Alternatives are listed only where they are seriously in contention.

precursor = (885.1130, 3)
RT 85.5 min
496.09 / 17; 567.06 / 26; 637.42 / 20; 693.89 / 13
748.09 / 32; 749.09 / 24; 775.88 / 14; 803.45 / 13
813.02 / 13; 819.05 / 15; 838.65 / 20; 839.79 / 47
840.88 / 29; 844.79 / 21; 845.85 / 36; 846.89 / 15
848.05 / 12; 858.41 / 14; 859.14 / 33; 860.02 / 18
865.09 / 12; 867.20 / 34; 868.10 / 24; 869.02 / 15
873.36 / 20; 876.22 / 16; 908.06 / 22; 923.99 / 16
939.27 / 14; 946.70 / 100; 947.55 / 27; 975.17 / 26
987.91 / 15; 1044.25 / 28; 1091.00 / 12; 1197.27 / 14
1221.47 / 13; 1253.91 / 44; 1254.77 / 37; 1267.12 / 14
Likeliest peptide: VNPANAPLVVGQLLDDEC[Carbamidomethyl]PEDFIK (prob. 0.90)
Modified residues: carbamidomethylation on C18
Elemental formula: C117H185N29O39S
Calculated monoisotopic mass: 2652.3105 Da
Error: +2.5 ppm
Share of listed intensity explained: 43%
Neutral mass: 2652.317 Da
Residues whose order the peaks leave open: V1-N5, P7-L8, G11-L13, D15-E17, P19-F22
Fragment ions: [(748.09, "y6"), (908.06, "y7"), (1267.12, "y10"), (839.79, "y14^2"), (939.27, "y16^2"), (1044.25, "y18^2"), (496.09, "b5"), (567.06, "b6"), (876.22, "b9"), (975.17, "b10"), (637.42, "b13^2"), (693.89, "b14^2"), (873.36, "b17^2"), (1197.27, "b22^2"), (1253.91, "b23^2"), (859.14, "b9-NH3"), (860.02, "b9-NH3 M+1")]

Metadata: Proteins were proteolysed with trypsin. Fragment ions were generated by CID. Low-resolution MS/MS; allow 0.5 m/z on fragment masses.